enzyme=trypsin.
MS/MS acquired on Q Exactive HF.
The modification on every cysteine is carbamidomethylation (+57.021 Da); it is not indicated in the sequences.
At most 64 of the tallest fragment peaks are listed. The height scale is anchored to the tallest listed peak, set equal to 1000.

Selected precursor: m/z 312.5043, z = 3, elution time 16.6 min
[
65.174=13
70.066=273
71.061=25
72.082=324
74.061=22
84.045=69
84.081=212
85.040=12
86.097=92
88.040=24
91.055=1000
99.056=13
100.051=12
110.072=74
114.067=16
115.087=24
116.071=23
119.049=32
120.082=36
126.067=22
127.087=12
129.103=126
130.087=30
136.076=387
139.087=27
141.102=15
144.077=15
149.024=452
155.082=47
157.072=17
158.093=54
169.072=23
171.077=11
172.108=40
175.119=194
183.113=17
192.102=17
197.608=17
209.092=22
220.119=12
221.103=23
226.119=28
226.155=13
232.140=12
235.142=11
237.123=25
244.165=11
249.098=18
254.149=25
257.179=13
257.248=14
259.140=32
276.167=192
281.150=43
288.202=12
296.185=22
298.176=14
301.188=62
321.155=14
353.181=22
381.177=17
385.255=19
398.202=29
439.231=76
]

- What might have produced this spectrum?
  DKPGVYTR
Confidence: 0.90

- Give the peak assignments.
  70.066 imm. P, 72.082 imm. V, 74.061 imm. T, 84.081 imm. K-NH3, 88.040 a1, 136.076 imm. Y, 158.093 y1-NH3, 175.119 y1, 220.119 y3(2+), 226.119 b2-H2O, 254.149 int. PGV, 259.140 y2-NH3, 276.167 y2, 381.177 b4-NH3, 398.202 b4, 439.231 y3

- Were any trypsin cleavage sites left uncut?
  It has none.

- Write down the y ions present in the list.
  y1, y2 and y3.

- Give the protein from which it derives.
  Urokinase-type plasminogen activator (PLAU, P00749), residues 404 to 411; the same sequence is also encoded elsewhere (other genes: 1).

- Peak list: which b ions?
  b4.